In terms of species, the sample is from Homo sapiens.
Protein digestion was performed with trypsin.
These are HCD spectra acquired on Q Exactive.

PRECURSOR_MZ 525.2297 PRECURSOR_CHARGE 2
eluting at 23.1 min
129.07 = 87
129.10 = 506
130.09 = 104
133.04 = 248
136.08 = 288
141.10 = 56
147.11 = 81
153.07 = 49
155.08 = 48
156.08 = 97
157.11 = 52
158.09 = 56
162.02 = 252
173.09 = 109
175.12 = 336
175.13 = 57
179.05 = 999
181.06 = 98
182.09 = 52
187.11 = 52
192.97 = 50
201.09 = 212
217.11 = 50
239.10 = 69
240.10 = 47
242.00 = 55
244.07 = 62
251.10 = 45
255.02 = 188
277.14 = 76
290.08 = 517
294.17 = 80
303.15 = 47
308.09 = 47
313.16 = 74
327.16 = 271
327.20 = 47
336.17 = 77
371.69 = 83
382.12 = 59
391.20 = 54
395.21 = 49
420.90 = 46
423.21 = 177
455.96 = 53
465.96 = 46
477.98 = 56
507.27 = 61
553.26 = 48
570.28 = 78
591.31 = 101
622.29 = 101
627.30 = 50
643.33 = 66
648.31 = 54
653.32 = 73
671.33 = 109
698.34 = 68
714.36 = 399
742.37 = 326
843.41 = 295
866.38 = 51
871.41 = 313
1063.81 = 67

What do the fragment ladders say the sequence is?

With m/z 525.2297 and charge 2+, the precursor has a neutral mass of 1048.445 Da.

b series, read from the N-terminus, beginning at a proton (1.007):
b2 294.17: +293.16 = tentatively H + R, order unknown
b3 423.21: +129.04 = E
b4 570.28: +147.07 = F
b5 671.33: +101.05 = T
b6 742.37: +71.04 = A
b7 871.41: +129.04 = E
Last b -> MH+ - H2O (whole peptide): 160.03 = C(+57.02)

So far the sequence reads [293.16]EFTAEC(cam), with masses in place of the unread parts.

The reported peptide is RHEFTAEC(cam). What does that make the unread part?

293.16 Da is RH, whose residues add up to 293.160.
The peptide's calculated mass is 1048.440 Da.

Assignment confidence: confident
What each peak is: 133.04 is C(cam) immonium; 179.05 is y1; 277.14 is b2-NH3; 290.08 is y2-H2O; 294.17 is b2; 308.09 is y2; 327.16 is b5-H2O(2+); 336.17 is b5(2+); 371.69 is b6(2+); 395.21 is a3; 423.21 is b3; 553.26 is b4-NH3; 570.28 is b4; 643.33 is a5; 653.32 is b5-H2O; 671.33 is b5; 742.37 is b6; 843.41 is a7; 871.41 is b7